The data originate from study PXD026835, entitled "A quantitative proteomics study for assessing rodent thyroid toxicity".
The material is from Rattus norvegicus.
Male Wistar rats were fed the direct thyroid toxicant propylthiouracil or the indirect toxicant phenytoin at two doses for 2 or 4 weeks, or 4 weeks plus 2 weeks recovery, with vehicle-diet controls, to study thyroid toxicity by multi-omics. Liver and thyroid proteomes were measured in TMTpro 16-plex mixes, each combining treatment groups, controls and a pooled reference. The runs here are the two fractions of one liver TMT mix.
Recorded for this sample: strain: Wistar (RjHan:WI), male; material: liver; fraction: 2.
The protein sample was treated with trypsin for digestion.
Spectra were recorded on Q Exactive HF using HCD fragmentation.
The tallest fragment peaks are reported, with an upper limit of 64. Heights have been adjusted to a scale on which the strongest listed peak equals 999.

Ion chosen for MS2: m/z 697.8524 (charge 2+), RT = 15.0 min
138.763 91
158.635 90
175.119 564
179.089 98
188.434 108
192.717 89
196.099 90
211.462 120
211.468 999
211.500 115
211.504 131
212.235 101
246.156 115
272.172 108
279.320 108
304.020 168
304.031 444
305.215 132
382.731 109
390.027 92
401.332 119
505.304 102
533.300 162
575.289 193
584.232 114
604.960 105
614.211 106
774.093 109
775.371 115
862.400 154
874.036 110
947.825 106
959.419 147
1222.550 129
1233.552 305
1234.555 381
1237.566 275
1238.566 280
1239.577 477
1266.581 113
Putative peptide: [TMTpro]-NNSAENNTAR
Est. probability: 0.99
Modified residues: a TMTpro tag on the N-terminus | Calculated monoisotopic mass: 1393.6871 Da | Mass error: +2.3 ppm | Bonds covered: 5 of 9 | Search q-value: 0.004 | Protein: Immunoglobulin-binding protein 1 (Igbp1, O08836) | Protein positions: 132-141 | Precursor neutral mass: 1393.690 Da | Order taken from the database: N1-N2, A4-E5, N6-T8
Fragment assignments:
ion	m/z
y(1)	175.119
y(5)	575.289
b(2)	533.300
y(8)	862.400
y(9)-NH3	959.419
tag ion	305.215
y(2)	246.156
y(7)	775.371
a(2)	505.304